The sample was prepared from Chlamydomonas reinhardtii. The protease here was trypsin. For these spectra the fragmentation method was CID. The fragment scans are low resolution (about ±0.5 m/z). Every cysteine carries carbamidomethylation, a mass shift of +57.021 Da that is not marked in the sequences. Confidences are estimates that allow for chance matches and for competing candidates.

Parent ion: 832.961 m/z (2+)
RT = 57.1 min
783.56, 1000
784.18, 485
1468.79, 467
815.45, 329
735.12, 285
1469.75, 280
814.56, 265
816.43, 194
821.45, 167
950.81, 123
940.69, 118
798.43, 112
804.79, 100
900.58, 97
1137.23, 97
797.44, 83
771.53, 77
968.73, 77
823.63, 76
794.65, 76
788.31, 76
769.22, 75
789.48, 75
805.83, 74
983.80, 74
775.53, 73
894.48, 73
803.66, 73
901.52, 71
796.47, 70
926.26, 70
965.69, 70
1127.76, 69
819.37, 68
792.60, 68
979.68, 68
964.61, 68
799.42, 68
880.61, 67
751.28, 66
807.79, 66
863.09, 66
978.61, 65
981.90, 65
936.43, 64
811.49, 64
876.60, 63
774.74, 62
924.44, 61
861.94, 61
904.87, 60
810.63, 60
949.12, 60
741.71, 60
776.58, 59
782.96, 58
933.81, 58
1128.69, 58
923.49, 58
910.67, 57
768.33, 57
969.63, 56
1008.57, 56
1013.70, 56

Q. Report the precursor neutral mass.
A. Computed: 1663.907 Da. Method: (m/z − 1.00728) × 2.

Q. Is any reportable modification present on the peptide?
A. No modifications to list.

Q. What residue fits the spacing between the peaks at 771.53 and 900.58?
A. A difference of 129.05 is observed; it matches glutamate (E), residue mass 129.04.

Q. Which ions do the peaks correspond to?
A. 783.56: y14++, 1468.79: y13+, 735.12: y13++, 1469.75: y13+ 13C, 900.58: y8+, 771.53: y7+, 894.48: b8+, 901.52: y8+ 13C, 1127.76: y10+, 1128.69: y10+ 13C, 1013.70: y9+

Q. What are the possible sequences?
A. VPPEDNIEAVLEIVK (0.99)

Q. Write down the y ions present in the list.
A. y7, y8, y9, y10, y13 and y14.

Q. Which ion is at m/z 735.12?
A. That peak, m/z 735.12, is y13++: the last 13 residues (PEDNIEAVLEIVK), charge 2+.

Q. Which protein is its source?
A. MI domain-containing protein (CHLRE_12g529950v5, A0A2K3D4R1), residues 235 to 249.

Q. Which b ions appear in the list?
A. b8.